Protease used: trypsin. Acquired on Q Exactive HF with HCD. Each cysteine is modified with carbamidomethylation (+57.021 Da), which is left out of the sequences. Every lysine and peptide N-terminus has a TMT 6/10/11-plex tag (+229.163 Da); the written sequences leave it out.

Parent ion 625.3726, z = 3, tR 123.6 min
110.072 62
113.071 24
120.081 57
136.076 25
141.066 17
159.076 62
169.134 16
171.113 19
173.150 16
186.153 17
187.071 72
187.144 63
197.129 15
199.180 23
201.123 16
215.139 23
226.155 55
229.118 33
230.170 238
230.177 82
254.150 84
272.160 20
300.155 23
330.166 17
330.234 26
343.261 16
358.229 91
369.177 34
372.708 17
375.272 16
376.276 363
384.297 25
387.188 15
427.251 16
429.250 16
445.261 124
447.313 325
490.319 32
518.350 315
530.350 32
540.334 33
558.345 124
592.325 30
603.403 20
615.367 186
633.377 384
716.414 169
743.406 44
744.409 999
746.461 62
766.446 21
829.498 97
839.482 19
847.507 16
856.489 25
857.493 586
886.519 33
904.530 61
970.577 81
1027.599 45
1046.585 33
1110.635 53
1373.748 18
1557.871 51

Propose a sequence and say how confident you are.
QSLGELIGTLN[Deamidated]AAK, probability 0.99

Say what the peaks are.
b5 at 744.409, b6 at 857.493, y4 at 633.377, y1 at 376.276, y2 at 447.313, y3 at 518.350, tag ion at 230.170, b4 at 615.367, a5 at 716.414, b3 at 558.345, b2 at 445.261, y6-H2O at 829.498, b1 at 358.229, int(IGT-H2O) at 254.150, b7 at 970.577, int(GE) at 187.071, int(TL-CO) at 187.144, y5 at 746.461, int(GT) at 159.076, y7 at 904.530, b9-H2O at 1110.635, b8 at 1027.599, b3-H2O at 540.334, y7-H2O at 886.519, int(LN[Deamidated]) at 229.118, a3 at 530.350, a1 at 330.234, int(TL) at 215.139, int(LGE) at 300.155, int(IGT) at 272.160, int(LG) at 171.113, b6-H2O at 839.482, int(TLN[Deamidated]) at 330.166, int(GT-H2O) at 141.066, int(SL) at 201.123, b2-H2O at 427.251, y6 at 847.507, int(TL-H2O) at 197.129, int(SLGE) at 387.188